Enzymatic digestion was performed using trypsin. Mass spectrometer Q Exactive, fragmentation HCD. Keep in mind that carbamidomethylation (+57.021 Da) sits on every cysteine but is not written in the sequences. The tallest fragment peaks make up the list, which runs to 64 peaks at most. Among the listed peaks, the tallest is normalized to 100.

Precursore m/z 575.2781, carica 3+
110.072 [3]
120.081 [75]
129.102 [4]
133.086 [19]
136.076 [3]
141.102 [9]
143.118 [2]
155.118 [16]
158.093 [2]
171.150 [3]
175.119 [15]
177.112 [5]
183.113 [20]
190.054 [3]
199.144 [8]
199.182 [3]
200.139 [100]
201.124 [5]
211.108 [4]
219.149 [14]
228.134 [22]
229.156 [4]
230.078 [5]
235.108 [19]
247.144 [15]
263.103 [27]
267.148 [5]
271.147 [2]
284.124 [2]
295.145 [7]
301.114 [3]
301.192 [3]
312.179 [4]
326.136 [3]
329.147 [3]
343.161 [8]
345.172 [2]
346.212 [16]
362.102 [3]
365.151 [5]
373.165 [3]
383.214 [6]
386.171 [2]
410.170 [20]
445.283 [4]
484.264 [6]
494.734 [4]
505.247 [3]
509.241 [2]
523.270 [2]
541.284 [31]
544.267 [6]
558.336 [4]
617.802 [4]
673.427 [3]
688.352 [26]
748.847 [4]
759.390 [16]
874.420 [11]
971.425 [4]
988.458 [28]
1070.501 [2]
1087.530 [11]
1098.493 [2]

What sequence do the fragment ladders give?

With a charge of 3+, the precursor at m/z 575.2781 amounts to 1722.812 Da as a neutral molecule.

y ladder from the C-terminus, baseline water + proton = 19.018:
y1 175.119: +156.101 = R
y2 312.179: +137.060 = H
y3 383.214: +71.035 = A
y4 484.264: +101.050 = T
y5 541.284: +57.020 = G
y6 688.352: +147.068 = F
y7 759.390: +71.038 = A
y8 874.420: +115.030 = D
y9 988.458: +114.038 = N
y10 1087.530: +99.072 = V
Last y ion to MH+: 636.29 = unidentified residues

Start at 1.007 (a proton) and follow the b series from the N-terminus:
b2 228.134: +227.127 = a gap that fits A + R, or L/I + N, or Q + V (order open)
b3 343.161: +115.027 = D

Given the precursor mass, the b ion at 343.161 and the y ion at 1087.530 break bonds that are 294.14 apart: perhaps F + F

The steps fix <gap 227.127>D<gap 294.14>VNDAFGTAHR, where a mass stands for residues that they leave open.

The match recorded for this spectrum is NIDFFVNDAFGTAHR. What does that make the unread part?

NI weighs 227.127, for the gap of 227.127.
FF weighs 294.137, for the gap of 294.14.
The peptide's calculated mass is 1722.811 Da.

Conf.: near certain, 99%
Annotated peaks:
ion	m/z
a2	200.14
imm F	120.08
y5	541.28
y9	988.46
DF internal	263.10
y6	688.35
b2	228.13
DFF internal	410.17
DF-CO internal	235.11
y7	759.39
y1	175.12
FV internal	247.14
FV-CO internal	219.15
y8	874.42
y10	1087.53
b3	343.16
FF internal	295.15
y3	383.21
y10^2	544.27
y4	484.26
FF-CO internal	267.15
ND internal	230.08
y2	312.18
y9^2	494.73
b2-NH3	211.11
y11^2	617.80
y13^2	748.85
y9-NH3	971.43
b3-NH3	326.14
imm H	110.07
NDA internal	301.11
VND internal	329.15
y10-NH3	1070.50
y5-H2O	523.27
DFFV internal	509.24
y5^2	271.15
y1-NH3	158.09